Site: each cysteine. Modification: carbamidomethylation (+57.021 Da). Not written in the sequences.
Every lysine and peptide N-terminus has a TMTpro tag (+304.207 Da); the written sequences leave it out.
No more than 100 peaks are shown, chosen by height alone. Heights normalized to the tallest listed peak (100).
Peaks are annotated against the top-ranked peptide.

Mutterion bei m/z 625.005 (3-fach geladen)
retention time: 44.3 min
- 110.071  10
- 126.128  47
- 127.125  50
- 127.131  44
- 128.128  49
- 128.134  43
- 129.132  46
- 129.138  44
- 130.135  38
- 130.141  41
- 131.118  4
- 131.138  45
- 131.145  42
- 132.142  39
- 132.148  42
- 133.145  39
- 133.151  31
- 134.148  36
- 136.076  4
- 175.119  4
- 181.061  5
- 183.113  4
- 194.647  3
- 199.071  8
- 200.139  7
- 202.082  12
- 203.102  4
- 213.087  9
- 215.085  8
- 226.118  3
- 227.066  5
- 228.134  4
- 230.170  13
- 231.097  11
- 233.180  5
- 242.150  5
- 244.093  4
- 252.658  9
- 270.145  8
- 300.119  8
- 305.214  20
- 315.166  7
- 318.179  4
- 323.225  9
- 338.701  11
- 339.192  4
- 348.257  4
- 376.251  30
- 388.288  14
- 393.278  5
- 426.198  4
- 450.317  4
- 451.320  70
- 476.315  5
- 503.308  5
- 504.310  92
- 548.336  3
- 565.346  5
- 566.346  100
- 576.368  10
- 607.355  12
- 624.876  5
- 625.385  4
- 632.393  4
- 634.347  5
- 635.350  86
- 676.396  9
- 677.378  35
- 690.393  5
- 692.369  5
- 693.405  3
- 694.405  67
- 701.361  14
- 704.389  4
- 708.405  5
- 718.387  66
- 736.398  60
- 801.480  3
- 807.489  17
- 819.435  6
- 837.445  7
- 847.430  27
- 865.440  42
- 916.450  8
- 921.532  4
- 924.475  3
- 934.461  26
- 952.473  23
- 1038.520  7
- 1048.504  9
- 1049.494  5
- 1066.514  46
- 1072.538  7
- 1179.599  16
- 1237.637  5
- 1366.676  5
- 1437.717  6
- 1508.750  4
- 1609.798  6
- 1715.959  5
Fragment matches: 451.320 y_1 +K; 566.346 y_2 +D; 694.405 y_3 +Q; 807.489 y_4 +L; 921.532 y_5 +N; 376.251 b_1 +A; 504.310 b_2 +Q; 635.350 b_3 +M; 736.398 b_4 +T; 865.440 b_5 +E; 952.473 b_6 +S; 1066.514 b_7 +N; 1179.599 b_8 +L; 548.336 y_2-H2O; 676.396 y_3-H2O; 677.378 y_3-NH3; 338.701 y_3-H2O 2+; 339.192 y_3-NH3 2+; 718.387 b_4-H2O; 847.430 b_5-H2O; 934.461 b_6-H2O; 1048.504 b_7-H2O; 1049.494 b_7-NH3; 348.257 a_1; 476.315 a_2; 607.355 a_3; 708.405 a_4; 837.445 a_5; 924.475 a_6; 1038.520 a_7; 200.139 internal NL-CO; 202.082 internal SN; 203.102 internal TE-CO; 213.087 internal TE-H2O; 228.134 internal NL; 231.097 internal TE; 242.150 internal LQ; 244.093 internal QD; 315.166 internal SNL; 305.214 cleaved tag; 126.128 tag reporter; 127.125 tag reporter; 127.131 tag reporter; 128.128 tag reporter; 128.134 tag reporter; 129.132 tag reporter; 129.138 tag reporter; 130.135 tag reporter; 130.141 tag reporter; 131.138 tag reporter; 131.145 tag reporter; 132.142 tag reporter; 132.148 tag reporter; 133.145 tag reporter; 133.151 tag reporter; 134.148 tag reporter
Suggested sequence: AQMTESNLQDK
Probability correct: 99%
Mods: only the fixed ones | Elemental formula: C66[13C]14H135N17[15N]4O27S | Matched intensity: 86% | Neutral mass: 1871.993 Da | Order taken from the database: none

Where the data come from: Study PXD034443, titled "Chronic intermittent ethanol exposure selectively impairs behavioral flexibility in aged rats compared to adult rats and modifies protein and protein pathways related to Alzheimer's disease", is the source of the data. The material is from Rattus norvegicus. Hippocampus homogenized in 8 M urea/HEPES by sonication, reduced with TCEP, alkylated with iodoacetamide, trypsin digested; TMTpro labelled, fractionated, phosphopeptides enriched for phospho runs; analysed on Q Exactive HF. The sample: material: hippocampus; time: young adult (8 weeks old at start); tmt mix: ethanol gavage and water gavage rats; fraction: 21. Proteins were subjected to digestion with trypsin. Run on Q Exactive HF.